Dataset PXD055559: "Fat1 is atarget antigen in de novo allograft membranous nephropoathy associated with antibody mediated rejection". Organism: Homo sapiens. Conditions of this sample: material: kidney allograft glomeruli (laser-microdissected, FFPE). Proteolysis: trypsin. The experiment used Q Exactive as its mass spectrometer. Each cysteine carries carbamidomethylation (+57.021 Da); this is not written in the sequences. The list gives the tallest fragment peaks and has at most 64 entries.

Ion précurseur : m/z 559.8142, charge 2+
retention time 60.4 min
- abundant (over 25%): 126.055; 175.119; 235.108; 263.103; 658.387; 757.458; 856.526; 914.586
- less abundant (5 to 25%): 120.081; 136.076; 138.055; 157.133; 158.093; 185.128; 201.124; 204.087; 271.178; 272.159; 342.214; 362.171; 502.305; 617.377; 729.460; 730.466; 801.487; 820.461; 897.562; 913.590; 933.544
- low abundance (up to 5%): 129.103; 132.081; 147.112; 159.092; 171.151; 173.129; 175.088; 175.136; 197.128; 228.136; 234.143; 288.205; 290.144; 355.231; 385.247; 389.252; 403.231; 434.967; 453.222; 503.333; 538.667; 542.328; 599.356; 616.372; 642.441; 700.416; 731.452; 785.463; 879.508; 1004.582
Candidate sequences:
- DFVVK[Formyl]VIDR | 90%
Precursor mass error: +0.6 ppm
Bond coverage: 6 of 8
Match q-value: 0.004
Neutral mass: 1117.614 Da
Residues the ladder does not order: D1-F2, K5-V6
Annotation: y6 (757.458); a2 (235.108); y1 (175.119); y5 (658.387); y7 (856.526); b2 (263.103); internal FVVK[Formyl] (502.305); imm. F (120.081); b3 (362.171); y1-NH3 (158.093); y3 (403.231); y2 (290.144)